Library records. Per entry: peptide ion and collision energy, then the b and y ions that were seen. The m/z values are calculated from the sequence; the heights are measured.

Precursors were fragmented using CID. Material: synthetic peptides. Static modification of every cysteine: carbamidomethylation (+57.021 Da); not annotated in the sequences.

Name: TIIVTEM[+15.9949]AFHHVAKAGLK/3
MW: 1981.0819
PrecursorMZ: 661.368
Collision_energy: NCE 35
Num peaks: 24
215.139 8 b2
328.223 12 b3
412.261 2 y8(2+)
427.292 5 b4
480.791 2 y9(2+)
528.339 4 b5
554.325 8 y10(2+)
580.294 3 b10(2+)
587.388 16 y6
589.843 47 y11(2+)
648.824 12 b11(2+)
686.456 2 y7
727.882 10 y13(2+)
733.877 1 b13(2+)
778.406 45 y14(2+)
804.417 1 b7
827.940 59 y15(2+)
833.443 3 b15(2+)
861.953 2 b16(2+)
875.454 11 b8
884.482 100 y16(2+)
918.495 4 b17(2+)
941.024 1 y17(2+)
1022.523 1 b9

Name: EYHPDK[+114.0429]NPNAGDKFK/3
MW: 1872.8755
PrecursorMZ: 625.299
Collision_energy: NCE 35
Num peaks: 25
294.181 4 y2
422.276 10 y3
430.172 28 b3
438.732 31 y8(2+)
495.754 4 y9(2+)
527.225 1 b4
537.303 3 y4
548.246 2 b8(2+)
594.325 23 y5
605.268 4 b9(2+)
616.823 16 y10(2+)
640.786 4 b10(2+)
642.252 3 b5
665.362 17 y6
674.336 4 y11(2+)
722.863 100 y12(2+)
726.811 6 b12(2+)
779.405 6 y7
791.392 15 y13(2+)
864.392 7 b14(2+)
872.924 3 y14(2+)
876.457 12 y8
884.390 1 b6
990.500 1 y9
998.433 6 b7

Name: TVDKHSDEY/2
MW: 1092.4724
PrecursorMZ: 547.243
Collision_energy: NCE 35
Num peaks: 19
182.081 9 y1
201.123 24 b2
311.124 5 y2
316.150 8 b3
389.672 3 y6(2+)
392.185 11 b7(2+)
426.151 5 y3
444.245 3 b4
447.185 33 y7(2+)
456.707 100 b8(2+)
496.720 11 y8(2+)
513.183 8 y4
581.304 3 b5
650.242 12 y5
668.336 13 b6
778.337 16 y6
783.363 24 b7
893.364 86 y7
912.406 12 b8

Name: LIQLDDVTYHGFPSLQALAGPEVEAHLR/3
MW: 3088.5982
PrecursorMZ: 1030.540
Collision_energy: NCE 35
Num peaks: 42
355.234 2 b3
425.262 2 y3
468.318 1 b4
475.756 6 y8(2+)
496.299 7 y4
504.267 5 y9(2+)
539.786 7 y10(2+)
583.345 4 b5
596.328 2 y11(2+)
625.342 7 y5
631.846 2 y12(2+)
695.875 3 y13(2+)
698.372 2 b6
724.410 8 y6
750.380 2 b13(2+)
797.440 3 b7
844.460 30 y16(2+)
850.438 5 b15(2+)
853.453 1 y7
898.488 2 b8
914.467 9 b16(2+)
946.505 7 y18(2+)
950.505 84 y8
1006.528 12 b18(2+)
1007.527 100 y9
1015.034 15 y19(2+)
1061.551 8 b9
1070.557 10 b20(2+)
1078.564 60 y10
1191.648 14 y11
1198.610 6 b10
1255.632 4 b11
1262.685 10 y12
1311.651 20 y24(2+)
1390.744 4 y13
1401.708 2 b26(2+)
1402.700 35 b12
1432.222 5 y26(2+)
1499.753 2 b13
1503.828 2 y14
1586.785 2 b14
1699.869 4 b15

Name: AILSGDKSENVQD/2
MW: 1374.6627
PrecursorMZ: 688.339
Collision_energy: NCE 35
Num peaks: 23
262.103 20 y2
298.213 7 b3
361.172 6 y3
385.245 6 b4
386.714 1 b8(2+)
442.266 5 b5
475.215 4 y4
508.256 6 b10(2+)
539.736 2 y10(2+)
557.293 36 b6
596.278 29 y11(2+)
604.257 8 y5
621.820 100 b12(2+)
652.820 2 y12(2+)
772.420 3 b8
819.384 3 y7
901.463 16 b9
934.411 4 y8
991.433 10 y9
1015.505 21 b10
1078.465 16 y10
1114.574 74 b11
1191.549 6 y11

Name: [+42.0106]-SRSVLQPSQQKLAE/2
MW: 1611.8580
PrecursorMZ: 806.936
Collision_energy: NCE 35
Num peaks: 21
286.151 1 b2
373.183 1 b3
460.277 3 y4
472.251 5 b4
571.314 2 y10(2+)
577.302 1 b10(2+)
585.336 19 b5
588.335 1 y5
664.364 5 y12(2+)
697.891 50 b12(2+)
713.394 100 b6
733.410 21 b13(2+)
742.415 3 y13(2+)
810.447 1 b7
897.479 5 b8
900.479 31 y8
1025.537 11 b9
1141.621 2 y10
1153.596 13 b10
1281.691 5 b11
1327.722 1 y12

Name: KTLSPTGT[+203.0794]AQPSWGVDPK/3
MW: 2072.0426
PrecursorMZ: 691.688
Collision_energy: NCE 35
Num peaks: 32
244.166 26 y2
343.234 1 b3
359.193 9 y3
394.701 1 y7(2+)
430.266 4 b4
443.227 48 y8(2+)
458.261 3 y4
507.256 11 y9(2+)
515.282 12 y5
527.319 2 b5
530.780 4 b9(2+)
542.775 3 y10(2+)
594.809 23 b10(2+)
628.366 2 b6
643.335 6 b11(2+)
701.362 6 y6
773.873 2 y13(2+)
779.891 3 b13(2+)
788.394 6 y7
808.402 2 b14(2+)
822.399 2 y14(2+)
857.936 13 b15(2+)
865.915 3 y15(2+)
885.446 100 y8
915.449 19 b16(2+)
922.457 2 y16(2+)
972.981 3 y17(2+)
989.515 3 b8
1013.505 10 y9
1060.552 6 b9
1084.542 1 y10
1188.611 17 b10

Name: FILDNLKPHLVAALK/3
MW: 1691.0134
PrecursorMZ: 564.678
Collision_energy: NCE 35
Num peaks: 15
261.160 13 b2
374.244 2 b3
424.771 4 y8(2+)
471.276 1 b8(2+)
489.271 3 b4
539.806 14 b9(2+)
545.361 8 y10(2+)
602.382 15 y11(2+)
603.314 4 b5
659.896 13 y12(2+)
716.398 100 b6
716.919 85 b13(2+)
773.461 3 b14(2+)
844.493 1 b7
848.535 5 y8

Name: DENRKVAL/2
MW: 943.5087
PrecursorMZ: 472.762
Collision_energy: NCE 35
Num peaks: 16
203.139 24 y2
245.077 7 b2
302.207 3 y3
322.162 2 b5(2+)
350.727 77 y6(2+)
359.120 4 b3
371.696 76 b6(2+)
407.214 65 b7(2+)
415.248 100 y7(2+)
430.302 4 y4
515.221 5 b4
586.404 4 y5
643.316 34 b5
700.446 9 y6
742.384 39 b6
813.421 3 b7

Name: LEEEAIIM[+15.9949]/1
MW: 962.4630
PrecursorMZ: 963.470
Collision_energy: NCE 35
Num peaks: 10
279.137 2 y2
372.177 7 b3
392.221 5 y3
463.258 6 y4
501.219 4 b4
572.256 25 b5
592.301 3 y5
685.340 100 b6
721.344 4 y6
798.424 64 b7

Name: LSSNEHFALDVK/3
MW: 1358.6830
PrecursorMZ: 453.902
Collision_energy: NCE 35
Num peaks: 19
147.113 2 y1
181.108 5 y3(2+)
201.123 9 b2
246.181 37 y2
408.188 2 b7(2+)
415.232 1 y7(2+)
443.706 3 b8(2+)
479.753 1 y8(2+)
500.248 2 b9(2+)
531.241 1 b5
536.775 2 y9(2+)
545.329 2 y5
557.762 46 b10(2+)
580.291 100 y10(2+)
607.296 2 b11(2+)
623.807 92 y11(2+)
668.300 1 b6
692.398 2 y6
886.405 1 b8

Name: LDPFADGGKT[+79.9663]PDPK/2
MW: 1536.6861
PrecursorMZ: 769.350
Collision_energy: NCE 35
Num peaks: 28
244.166 62 y2
326.171 4 b3
440.202 3 y8(2+)
451.224 1 b9(2+)
456.245 27 y4
473.239 2 b4
533.234 2 y10(2+)
541.731 12 b10(2+)
544.277 7 b5
590.258 4 b11(2+)
606.768 58 y11(2+)
637.259 5 y5
647.771 6 b12(2+)
655.295 77 y12(2+)
659.304 13 b6
696.298 1 b13(2+)
712.808 28 y13(2+)
716.325 9 b7
773.346 3 b8
822.376 6 y7
879.397 21 y8
901.441 23 b9
994.424 8 y9
1065.461 8 y10
1082.455 8 b10
1179.508 4 b11
1294.535 100 b12
1391.588 1 b13

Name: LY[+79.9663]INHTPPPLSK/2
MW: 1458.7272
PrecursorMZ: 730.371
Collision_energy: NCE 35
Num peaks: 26
234.145 4 y2
347.229 1 y3
357.121 11 b2
444.282 7 y4
460.207 1 b7(2+)
470.205 5 b3
495.772 1 y9(2+)
508.734 2 b8(2+)
541.334 32 y5
552.314 5 y10(2+)
557.260 3 b9(2+)
584.248 4 b4
613.802 2 b10(2+)
638.387 53 y6
657.318 3 b11(2+)
673.829 5 y11(2+)
721.307 100 b5
739.435 8 y7
822.355 24 b6
876.494 6 y8
919.407 2 b7
990.537 6 y9
1016.460 2 b8
1103.621 4 y10
1226.597 8 b10
1313.629 2 b11